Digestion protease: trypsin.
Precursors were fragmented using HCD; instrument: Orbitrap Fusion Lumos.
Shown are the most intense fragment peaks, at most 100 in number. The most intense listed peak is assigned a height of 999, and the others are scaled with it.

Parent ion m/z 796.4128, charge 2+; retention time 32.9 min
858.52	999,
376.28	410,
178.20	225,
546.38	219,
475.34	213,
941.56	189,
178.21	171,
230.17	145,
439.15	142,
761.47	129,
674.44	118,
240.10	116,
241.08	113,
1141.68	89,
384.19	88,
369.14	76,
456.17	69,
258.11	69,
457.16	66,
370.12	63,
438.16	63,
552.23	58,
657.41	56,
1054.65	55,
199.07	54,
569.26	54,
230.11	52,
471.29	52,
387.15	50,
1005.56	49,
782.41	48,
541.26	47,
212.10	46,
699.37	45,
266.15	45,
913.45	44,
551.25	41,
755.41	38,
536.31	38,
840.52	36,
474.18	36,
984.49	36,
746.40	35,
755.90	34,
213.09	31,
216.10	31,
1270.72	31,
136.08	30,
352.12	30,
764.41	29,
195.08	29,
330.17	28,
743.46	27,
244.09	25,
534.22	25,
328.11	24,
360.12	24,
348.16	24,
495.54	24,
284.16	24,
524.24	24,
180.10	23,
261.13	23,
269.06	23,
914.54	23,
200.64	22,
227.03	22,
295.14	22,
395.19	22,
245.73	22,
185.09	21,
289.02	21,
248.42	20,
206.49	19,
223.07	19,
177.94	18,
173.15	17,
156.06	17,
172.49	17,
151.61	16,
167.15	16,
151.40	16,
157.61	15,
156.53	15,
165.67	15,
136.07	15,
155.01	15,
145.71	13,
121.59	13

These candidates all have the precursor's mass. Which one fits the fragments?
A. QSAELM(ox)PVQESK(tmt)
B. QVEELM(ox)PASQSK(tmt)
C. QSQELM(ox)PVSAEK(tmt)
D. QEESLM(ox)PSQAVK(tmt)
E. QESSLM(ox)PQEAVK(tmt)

The answer is D.

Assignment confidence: almost certain
Marked peaks:
- internal PS, 185.09
- internal SQ, 216.10
- a2, 230.11
- whole tag, 230.17
- b2-H2O, 240.10
- b2-NH3, 241.08
- b2, 258.11
- internal LM(ox), 261.13
- internal ESL, 330.17
- internal SLM(ox), 348.16
- b3-H2O, 369.14
- b3-NH3, 370.12
- y1, 376.28
- internal PSQA, 384.19
- b3, 387.15
- b4-H2O, 456.17
- b4-NH3, 457.16
- b4, 474.18
- y2, 475.34
- y3, 546.38
- b5-H2O, 569.26
- y4-NH3, 657.41
- y4, 674.44
- y5-H2O, 743.46
- y5, 761.47
- precursor-CH4SO²⁺, 764.41
- y6-H2O, 840.52
- y6, 858.52
- y7-CH4SO, 941.56
- y7, 1005.56
- y8-CH4SO, 1054.65
- y9-CH4SO, 1141.68
- y10-CH4SO, 1270.72